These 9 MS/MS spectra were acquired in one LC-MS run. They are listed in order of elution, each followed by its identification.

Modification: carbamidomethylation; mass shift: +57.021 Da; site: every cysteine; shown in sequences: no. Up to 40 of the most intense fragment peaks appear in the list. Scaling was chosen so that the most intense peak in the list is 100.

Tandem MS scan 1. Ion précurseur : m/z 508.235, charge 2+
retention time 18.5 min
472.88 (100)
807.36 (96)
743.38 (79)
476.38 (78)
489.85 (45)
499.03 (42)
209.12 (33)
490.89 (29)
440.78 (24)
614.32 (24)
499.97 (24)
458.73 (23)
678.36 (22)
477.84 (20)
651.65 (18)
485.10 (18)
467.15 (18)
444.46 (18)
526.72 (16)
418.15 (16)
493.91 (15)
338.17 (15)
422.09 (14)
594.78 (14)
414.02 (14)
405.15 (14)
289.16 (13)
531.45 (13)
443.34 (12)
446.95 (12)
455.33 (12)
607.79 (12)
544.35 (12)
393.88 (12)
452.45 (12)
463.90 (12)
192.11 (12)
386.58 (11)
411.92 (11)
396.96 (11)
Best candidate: AHEM(+15.99)IENR, 0.99
Modifications: oxidation on M4
Matched intensity: 37%
Identified fragments: y(7)++ = 472.88 | y(6) = 807.36 | p-H2O++ = 499.03 | b(2) = 209.12 | y(5) = 678.36 | b(4) = 485.10 | b(4)-H2O = 467.15 | y(3) = 418.15 | b(3) = 338.17 | y(2) = 289.16

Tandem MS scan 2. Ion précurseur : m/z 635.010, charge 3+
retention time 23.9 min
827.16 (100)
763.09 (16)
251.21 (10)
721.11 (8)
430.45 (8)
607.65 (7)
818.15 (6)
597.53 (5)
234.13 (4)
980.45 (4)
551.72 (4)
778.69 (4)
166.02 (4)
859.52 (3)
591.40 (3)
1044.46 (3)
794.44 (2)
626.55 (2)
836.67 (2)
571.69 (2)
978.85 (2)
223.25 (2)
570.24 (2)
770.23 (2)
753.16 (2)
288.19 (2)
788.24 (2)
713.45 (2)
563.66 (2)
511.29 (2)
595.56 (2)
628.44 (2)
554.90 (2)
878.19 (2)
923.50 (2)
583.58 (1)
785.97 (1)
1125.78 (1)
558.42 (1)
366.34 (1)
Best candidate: IHPDNLAPADVRETARK, 0.90
Modifications: none
Matched intensity: 67%
Identified fragments: y(15)++ = 827.16 | b(2) = 251.21 | y(13)++ = 721.11 | y(11)++ = 607.65 | y(15)-H2O++ = 818.15 | y(16)+++ = 597.53 | y(15)+++ = 551.72 | y(14)++ = 778.69 | y(7) = 859.52 | b(10) = 1044.46 | y(10)++ = 571.69 | a(2) = 223.25

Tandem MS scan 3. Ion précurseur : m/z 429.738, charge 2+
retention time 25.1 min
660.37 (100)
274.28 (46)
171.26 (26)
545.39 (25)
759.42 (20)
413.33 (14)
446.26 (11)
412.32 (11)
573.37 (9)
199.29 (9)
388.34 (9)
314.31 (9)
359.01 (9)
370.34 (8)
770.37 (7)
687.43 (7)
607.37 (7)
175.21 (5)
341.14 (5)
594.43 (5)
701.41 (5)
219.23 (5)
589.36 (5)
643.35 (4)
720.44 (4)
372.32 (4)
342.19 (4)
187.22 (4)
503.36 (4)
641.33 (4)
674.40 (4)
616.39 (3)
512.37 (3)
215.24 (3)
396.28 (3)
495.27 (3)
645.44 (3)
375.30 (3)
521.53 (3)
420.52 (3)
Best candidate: VVDVGDVR, 0.99
Modifications: none
Matched intensity: 66%
Identified fragments: y(6) = 660.37 | y(2) = 274.28 | a(2) = 171.26 | y(5) = 545.39 | y(7) = 759.42 | b(4) = 413.33 | y(4) = 446.26 | b(2) = 199.29 | b(3) = 314.31 | y(1) = 175.21 | y(6)-NH3 = 643.35 | y(3)-NH3 = 372.32

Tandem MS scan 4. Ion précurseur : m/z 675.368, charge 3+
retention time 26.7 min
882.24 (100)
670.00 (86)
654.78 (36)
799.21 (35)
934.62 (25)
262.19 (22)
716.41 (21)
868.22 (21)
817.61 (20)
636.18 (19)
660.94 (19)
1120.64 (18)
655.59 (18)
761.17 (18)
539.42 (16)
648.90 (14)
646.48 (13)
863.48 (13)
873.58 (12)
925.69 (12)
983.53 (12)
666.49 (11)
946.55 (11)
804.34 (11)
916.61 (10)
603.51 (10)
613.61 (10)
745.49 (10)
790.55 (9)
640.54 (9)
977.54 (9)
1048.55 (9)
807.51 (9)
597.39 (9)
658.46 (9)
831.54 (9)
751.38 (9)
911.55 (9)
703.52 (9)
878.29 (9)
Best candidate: RLHEIATTRDDLVLESR, 0.99
Modifications: none
Matched intensity: 43%
Identified fragments: b(15)++ = 882.24 | b(11)++ = 654.78 | y(16)++ = 934.62 | y(2) = 262.19 | y(6) = 716.41 | b(14)++ = 817.61 | b(13)++ = 761.17 | b(16)++ or y(16)-H2O++ = 925.69 | y(8) = 946.55 | b(16)-H2O++ = 916.61 | y(5) = 603.51 | b(10)++ = 597.39 | y(7) = 831.54 | y(15)++ = 878.29

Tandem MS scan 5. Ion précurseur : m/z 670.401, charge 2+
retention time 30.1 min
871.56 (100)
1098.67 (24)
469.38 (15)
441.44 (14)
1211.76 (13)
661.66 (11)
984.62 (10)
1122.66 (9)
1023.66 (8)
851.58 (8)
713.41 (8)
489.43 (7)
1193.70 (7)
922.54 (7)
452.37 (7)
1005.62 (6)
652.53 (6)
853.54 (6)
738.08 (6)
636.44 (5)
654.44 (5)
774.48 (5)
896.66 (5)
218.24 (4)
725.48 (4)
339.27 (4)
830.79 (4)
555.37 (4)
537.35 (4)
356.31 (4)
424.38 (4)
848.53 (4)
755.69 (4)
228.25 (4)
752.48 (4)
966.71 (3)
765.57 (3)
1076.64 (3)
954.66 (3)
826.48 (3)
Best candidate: KLNIPLGDATVAK, 0.99
Modifications: none
Matched intensity: 75%
Identified fragments: y(9) = 871.56 | y(11) = 1098.67 | b(4) = 469.38 | a(4) = 441.44 | y(12) = 1211.76 | p-H2O++ = 661.66 | y(10) = 984.62 | b(11) = 1122.66 | b(10) = 1023.66 | b(8) = 851.58 | y(5) = 489.43 | b(9) = 922.54 | b(4)-NH3 = 452.37 | b(10)-H2O = 1005.62 | y(9)-H2O = 853.54 | y(8) = 774.48 | y(2) = 218.24 | b(3)-NH3 = 339.27 | b(3) = 356.31 | y(10)-H2O = 966.71

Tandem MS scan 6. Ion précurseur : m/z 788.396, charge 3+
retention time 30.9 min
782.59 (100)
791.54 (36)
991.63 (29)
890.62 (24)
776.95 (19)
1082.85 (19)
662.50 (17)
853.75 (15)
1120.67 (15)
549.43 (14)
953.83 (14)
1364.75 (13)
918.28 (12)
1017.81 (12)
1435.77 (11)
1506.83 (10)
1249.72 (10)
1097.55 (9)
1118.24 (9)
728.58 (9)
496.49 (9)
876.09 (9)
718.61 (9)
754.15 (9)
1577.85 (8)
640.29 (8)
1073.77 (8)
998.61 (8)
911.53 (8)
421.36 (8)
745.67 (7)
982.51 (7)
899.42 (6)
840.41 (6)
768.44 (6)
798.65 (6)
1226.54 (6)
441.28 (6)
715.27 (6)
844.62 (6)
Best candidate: QAEEAEKAAADEETVELKVFR, 0.99
Modifications: none
Matched intensity: 87%
Identified fragments: p-H2O+++ = 782.59 | y(6) = 791.54 | y(8) = 991.63 | y(7) = 890.62 | y(19)++ = 1082.85 | y(5) = 662.50 | y(15)++ = 853.75 | y(9) = 1120.67 | y(4) = 549.43 | y(17)++ = 953.83 | y(11) = 1364.75 | y(16)++ = 918.28 | y(12) = 1435.77 | y(13) = 1506.83 | y(10) = 1249.72 | b(11)-NH3 = 1097.55 | y(20)++ = 1118.24 | b(14)-H2O++ = 728.58 | y(8)++ = 496.49 | y(12)++ = 718.61 | y(13)++ = 754.15 | y(14) = 1577.85 | b(6)-H2O = 640.29 | y(19)-H2O++ = 1073.77 | b(9)-NH3 = 911.53 | y(3) = 421.36 | b(10)-NH3 = 982.51 | b(8)-NH3 = 840.41 | b(7)-H2O = 768.44 | b(12)-NH3 = 1226.54 | b(4)-NH3 = 441.28 | y(15)-H2O++ = 844.62

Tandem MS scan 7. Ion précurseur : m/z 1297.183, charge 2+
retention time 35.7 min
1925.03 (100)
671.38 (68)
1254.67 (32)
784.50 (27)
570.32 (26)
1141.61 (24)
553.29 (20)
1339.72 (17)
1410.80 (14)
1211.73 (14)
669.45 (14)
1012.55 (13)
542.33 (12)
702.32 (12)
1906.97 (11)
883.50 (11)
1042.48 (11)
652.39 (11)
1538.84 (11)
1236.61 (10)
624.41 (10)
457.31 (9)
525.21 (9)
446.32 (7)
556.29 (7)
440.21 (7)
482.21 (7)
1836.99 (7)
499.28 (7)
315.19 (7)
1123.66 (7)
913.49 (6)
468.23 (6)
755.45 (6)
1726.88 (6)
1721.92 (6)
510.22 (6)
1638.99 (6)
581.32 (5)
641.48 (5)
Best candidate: AAAENIVPTSTGAAGAAQEVLPQLEGK, 0.99
Modifications: none
Matched intensity: 77%
Identified fragments: y(20) = 1925.03 | y(6) = 671.38 | b(14) = 1254.67 | y(7) = 784.50 | b(6) = 570.32 | b(6)-NH3 = 553.29 | y(13) = 1339.72 | y(14) = 1410.80 | y(11) = 1211.73 | b(7) = 669.45 | y(9) = 1012.55 | a(6) = 542.33 | y(20)-H2O = 1906.97 | y(8) = 883.50 | b(7)-NH3 = 652.39 | y(16) = 1538.84 | b(14)-H2O = 1236.61 | b(5) = 457.31 | y(4) = 446.32 | y(5)-H2O = 556.29 | b(5)-NH3 = 440.21 | y(10)-NH3 = 1123.66 | y(18) = 1726.88 | a(7) = 641.48

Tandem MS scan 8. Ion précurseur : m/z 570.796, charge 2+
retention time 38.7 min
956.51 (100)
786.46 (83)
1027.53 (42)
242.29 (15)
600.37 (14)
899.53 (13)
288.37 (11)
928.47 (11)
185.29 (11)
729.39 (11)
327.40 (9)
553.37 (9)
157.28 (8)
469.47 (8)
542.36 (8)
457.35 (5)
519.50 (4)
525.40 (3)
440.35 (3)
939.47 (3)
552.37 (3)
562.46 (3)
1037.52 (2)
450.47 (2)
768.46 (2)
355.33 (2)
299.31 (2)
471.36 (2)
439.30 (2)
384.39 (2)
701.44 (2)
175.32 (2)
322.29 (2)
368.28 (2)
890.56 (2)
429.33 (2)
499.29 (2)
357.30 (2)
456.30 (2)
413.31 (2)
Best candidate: LAGLGEMFFR, 0.99
Modifications: none
Matched intensity: 80%
Identified fragments: y(8) = 956.51 | y(6) = 786.46 | y(9) = 1027.53 | b(3) = 242.29 | y(4) = 600.37 | y(7) = 899.53 | b(2) = 185.29 | y(5) = 729.39 | a(4) = 327.40 | a(2) or y(1)-H2O = 157.28 | y(3) = 469.47 | y(8)-NH3 = 939.47 | y(7)++ = 450.47 | y(6)-H2O = 768.46 | b(4) = 355.33 | a(5) = 384.39 | y(1) = 175.32 | y(2) = 322.29

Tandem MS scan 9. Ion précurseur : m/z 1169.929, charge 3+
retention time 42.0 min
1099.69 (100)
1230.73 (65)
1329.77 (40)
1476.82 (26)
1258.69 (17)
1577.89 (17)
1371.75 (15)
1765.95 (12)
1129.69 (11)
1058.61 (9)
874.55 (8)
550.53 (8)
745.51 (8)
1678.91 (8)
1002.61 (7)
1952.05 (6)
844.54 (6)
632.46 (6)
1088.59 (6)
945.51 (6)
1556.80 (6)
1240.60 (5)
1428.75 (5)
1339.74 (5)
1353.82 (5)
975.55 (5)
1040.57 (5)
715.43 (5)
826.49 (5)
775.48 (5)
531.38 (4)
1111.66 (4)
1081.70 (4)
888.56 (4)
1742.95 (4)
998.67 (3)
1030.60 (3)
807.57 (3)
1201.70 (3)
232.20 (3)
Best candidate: AVIDKGMETLAEIGQGESTTFVMPQELTSLVGR, 0.99
Modifications: none
Matched intensity: 91%
Identified fragments: y(10) = 1099.69 | y(11) = 1230.73 | y(12) = 1329.77 | y(13) = 1476.82 | b(12) = 1258.69 | y(14) = 1577.89 | b(13) = 1371.75 | y(16) = 1765.95 | b(11) = 1129.69 | b(10) = 1058.61 | y(8) = 874.55 | y(10)++ = 550.53 | y(7) = 745.51 | y(15) = 1678.91 | y(9) = 1002.61 | y(18) = 1952.05 | b(8) = 844.54 | y(6) = 632.46 | b(9) = 945.51 | b(15) = 1556.80 | b(12)-H2O = 1240.60 | b(14) = 1428.75 | b(13)-H2O = 1353.82 | b(7) = 715.43 | b(8)-H2O = 826.49 | y(5) = 531.38 | b(11)-H2O = 1111.66 | b(17) = 1742.95 | a(10) = 1030.60 | b(16)++ = 807.57 | y(2) = 232.20

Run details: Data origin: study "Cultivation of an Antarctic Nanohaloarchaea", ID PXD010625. Protein cleavage by trypsin. The data come from Orbitrap Fusion Lumos. Fragment m/z values are accurate only to about 0.5.